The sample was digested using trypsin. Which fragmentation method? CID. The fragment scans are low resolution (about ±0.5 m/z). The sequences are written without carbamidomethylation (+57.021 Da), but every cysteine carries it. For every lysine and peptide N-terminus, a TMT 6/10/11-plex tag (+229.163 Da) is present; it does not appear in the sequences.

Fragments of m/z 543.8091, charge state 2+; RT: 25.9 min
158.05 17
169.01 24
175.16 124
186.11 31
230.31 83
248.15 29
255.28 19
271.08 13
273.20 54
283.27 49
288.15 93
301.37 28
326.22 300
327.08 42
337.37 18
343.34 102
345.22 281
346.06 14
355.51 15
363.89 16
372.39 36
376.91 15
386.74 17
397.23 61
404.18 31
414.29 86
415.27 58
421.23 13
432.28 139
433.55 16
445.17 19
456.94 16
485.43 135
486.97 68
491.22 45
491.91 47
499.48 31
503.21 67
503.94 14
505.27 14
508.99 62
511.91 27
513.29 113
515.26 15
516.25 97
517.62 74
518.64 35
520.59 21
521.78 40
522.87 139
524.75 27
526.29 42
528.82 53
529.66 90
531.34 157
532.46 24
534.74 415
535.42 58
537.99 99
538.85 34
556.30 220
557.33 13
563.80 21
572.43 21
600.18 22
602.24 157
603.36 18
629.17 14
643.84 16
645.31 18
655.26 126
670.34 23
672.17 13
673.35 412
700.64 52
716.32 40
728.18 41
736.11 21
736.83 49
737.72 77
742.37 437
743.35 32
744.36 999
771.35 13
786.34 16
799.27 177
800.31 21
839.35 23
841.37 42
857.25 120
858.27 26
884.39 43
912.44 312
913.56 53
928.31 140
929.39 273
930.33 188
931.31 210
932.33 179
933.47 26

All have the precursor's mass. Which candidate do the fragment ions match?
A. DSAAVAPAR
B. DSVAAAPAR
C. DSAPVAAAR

DSVAAAPAR, option B.

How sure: high
What each peak is:
y1+ 175.16
y3-NH3+ 326.22
y3+ 343.34
b1+ 345.22
y4-NH3+ 397.23
a2+ 404.18
y4+ or b2-H2O+ 414.29
b2+ 432.28
y5+ 485.43
a3+ 503.21
b3-H2O+ 513.29
b3+ 531.34
b3+ 13C 532.46
p-H2O++ 534.74
y6+ 556.30
y6+ 13C 557.33
b4+ 602.24
b4+ 13C 603.36
y7+ or b5-H2O+ 655.26
b5+ 673.35
y8+ 742.37
y8+ 13C 743.35
b6+ 744.36
b7+ 841.37
b8+ 912.44
b8+ 13C 913.56